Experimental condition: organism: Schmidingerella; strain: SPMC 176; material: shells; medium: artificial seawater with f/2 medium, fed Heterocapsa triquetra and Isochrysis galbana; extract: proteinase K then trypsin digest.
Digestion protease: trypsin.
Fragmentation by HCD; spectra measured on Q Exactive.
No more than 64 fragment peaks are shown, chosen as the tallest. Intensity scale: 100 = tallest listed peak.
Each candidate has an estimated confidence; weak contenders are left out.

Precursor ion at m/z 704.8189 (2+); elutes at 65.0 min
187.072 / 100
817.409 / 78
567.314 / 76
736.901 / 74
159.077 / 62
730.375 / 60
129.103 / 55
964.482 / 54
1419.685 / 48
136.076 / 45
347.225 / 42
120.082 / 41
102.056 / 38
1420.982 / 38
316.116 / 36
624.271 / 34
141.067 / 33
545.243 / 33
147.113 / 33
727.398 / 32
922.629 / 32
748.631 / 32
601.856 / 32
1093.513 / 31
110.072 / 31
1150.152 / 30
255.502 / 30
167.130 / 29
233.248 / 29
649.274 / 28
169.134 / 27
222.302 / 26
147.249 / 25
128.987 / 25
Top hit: GEEEFSYGYSLK
Match probability: 99%
PTMs: none
Molecular formula: C64H89N13O23
Theoretical neutral mass: 1407.6194 Da
Precursor error: +2.7 ppm
Intensity explained: 53%
Bonds covered: 8 of 11
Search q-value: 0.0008
Measured neutral mass: 1407.623 Da
Termini: one end was not made by the enzyme
Order taken from the database: G1-E2, G8-Y9, S10-L11
Labelled peaks:
- 102.06: imm(E)
- 120.08: imm(F)
- 129.10: y1-H2O
- 136.08: imm(Y)
- 147.11: y1
- 159.08: a2
- 187.07: b2
- 316.12: b3
- 347.23: y3
- 567.31: y5
- 730.38: y6
- 817.41: y7
- 964.48: y8
- 1093.51: y9